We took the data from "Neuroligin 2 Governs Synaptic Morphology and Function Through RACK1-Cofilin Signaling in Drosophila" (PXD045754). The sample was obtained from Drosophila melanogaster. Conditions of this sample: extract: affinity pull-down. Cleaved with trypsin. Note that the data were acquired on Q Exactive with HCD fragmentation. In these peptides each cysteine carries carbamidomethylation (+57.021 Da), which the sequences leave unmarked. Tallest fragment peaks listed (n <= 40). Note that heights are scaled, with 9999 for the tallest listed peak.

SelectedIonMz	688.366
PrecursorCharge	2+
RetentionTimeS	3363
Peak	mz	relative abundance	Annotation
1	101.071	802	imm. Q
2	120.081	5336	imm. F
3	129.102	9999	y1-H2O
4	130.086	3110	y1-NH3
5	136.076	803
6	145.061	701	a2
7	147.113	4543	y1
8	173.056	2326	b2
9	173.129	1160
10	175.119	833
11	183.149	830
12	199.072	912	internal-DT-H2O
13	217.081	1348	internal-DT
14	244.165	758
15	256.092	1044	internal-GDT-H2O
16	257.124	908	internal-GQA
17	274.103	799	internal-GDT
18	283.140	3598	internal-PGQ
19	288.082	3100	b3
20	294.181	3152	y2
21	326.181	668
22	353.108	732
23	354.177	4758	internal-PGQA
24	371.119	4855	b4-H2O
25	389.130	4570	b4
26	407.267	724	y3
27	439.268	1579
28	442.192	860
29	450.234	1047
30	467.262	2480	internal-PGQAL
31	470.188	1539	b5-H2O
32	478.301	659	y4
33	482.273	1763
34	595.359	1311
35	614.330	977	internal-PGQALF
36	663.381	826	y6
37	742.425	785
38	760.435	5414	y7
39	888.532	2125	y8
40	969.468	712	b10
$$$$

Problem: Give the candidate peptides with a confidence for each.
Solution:
* DGDTVKPGQALFK	secure, 99%

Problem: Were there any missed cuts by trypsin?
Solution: Missed cleavages: none.

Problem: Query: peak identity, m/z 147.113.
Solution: That peak, m/z 147.113, is y1: the last residue (K), charge 1+.

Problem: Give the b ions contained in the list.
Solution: b2, b3, b4 and b10.

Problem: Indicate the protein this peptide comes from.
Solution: Dihydrolipoyllysine-residue succinyltransferase component of 2-oxoglutarate dehydrogenase complex, mitochondrial (Dlst, Q9VGQ1), residues 136 to 148.